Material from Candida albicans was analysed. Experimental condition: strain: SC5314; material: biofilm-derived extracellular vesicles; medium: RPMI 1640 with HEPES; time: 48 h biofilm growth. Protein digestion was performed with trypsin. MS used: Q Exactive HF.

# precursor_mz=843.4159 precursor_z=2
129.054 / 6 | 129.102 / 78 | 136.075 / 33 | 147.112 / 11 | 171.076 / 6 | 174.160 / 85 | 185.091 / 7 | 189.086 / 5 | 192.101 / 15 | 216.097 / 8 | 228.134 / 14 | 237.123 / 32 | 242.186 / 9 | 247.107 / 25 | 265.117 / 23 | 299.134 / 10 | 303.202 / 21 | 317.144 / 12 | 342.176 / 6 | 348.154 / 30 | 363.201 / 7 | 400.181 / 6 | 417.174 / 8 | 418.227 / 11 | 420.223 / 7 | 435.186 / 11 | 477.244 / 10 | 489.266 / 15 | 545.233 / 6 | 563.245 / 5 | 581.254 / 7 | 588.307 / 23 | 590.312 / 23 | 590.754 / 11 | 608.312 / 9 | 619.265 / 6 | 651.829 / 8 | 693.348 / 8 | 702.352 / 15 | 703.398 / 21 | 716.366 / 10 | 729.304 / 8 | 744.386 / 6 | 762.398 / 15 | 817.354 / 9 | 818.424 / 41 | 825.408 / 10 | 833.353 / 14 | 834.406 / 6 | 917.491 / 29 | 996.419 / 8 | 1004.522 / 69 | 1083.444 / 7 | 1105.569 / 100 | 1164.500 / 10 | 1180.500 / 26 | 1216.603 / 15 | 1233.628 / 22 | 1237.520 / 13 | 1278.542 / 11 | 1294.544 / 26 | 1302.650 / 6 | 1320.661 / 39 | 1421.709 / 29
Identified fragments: 1105.569 y11, 129.102 y1-H2O, 1004.522 y10, 818.424 y8, 1320.661 y13, 136.075 imm. Y, 237.123 a2, 348.154 b3-H2O, 917.491 y9, 1421.709 y14, 247.107 b2-H2O, 265.117 b2, 590.312 y6, 1233.628 y12, 703.398 y7, 303.202 y3, 702.352 y14-H2O^2, 489.266 y5, 1216.603 y12-NH3, 317.144 internal TSQ, 147.112 y1, 435.186 b4-H2O, 418.227 y4, 299.134 internal TSQ-H2O, 608.312 y12-H2O^2, 651.829 y13-H2O^2, 216.097 internal SQ, 581.254 b5, 171.076 internal TS-H2O, 1302.650 y13-H2O, 834.406 precursor-H2O^2, 189.086 internal TS, 563.245 b5-H2O
Leading candidate: YTTSQTSVDLTADGVK
Assignment confidence: 0.99
Mods: none
Error: +1.0 ppm
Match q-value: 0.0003
Protein: Agglutinin-like protein 1 (ALS1, Q5A8T4)
Residues the ladder does not order: Y1-T2, G14-V15